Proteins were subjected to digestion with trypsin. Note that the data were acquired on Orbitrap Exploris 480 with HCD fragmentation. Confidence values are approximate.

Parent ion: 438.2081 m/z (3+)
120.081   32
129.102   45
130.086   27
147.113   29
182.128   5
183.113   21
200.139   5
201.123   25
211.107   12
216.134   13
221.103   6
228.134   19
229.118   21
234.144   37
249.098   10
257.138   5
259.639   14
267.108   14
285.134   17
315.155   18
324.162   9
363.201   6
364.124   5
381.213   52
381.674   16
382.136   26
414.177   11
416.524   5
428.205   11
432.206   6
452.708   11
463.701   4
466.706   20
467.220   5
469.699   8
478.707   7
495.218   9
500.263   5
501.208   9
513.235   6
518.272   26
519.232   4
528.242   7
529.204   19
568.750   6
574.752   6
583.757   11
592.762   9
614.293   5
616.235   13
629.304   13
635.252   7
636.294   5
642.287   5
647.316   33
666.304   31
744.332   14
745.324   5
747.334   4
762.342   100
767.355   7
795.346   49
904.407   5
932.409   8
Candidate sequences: unidentified
Precursor neutral mass: 1311.602 Da